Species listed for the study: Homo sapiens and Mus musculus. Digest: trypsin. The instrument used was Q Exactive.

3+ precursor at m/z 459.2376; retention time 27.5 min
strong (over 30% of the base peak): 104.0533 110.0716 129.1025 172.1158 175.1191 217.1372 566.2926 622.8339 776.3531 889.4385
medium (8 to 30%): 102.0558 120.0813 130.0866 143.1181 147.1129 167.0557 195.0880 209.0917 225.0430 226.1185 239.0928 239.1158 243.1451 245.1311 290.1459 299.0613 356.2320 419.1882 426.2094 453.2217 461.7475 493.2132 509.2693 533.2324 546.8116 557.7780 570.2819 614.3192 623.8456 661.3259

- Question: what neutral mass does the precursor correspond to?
  In daltons, 1374.691, from (m/z − 1.00728) × 3.

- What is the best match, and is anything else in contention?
  MINKIDKNEDR
Match probability: 99%

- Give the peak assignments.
  217.1372	a2
104.0533	imm M
566.2926	y9 2+
622.8339	y10 2+
175.1191	y1
776.3531	y6
889.4385	y7
557.7780	y9-NH3 2+
533.2324	y4
243.1451	NK internal
509.2693	y8 2+
661.3259	y5
290.1459	y2
419.1882	y3
614.3192	y10-NH3 2+
356.2320	INK internal
102.0558	imm E
245.1311	b2

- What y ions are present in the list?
  y1, y2, y3, y4, y5, y6, y7, y8, y9 and y10.

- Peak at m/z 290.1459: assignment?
  m/z 290.1459: y2, the last 2 residues (DR), charge 1+.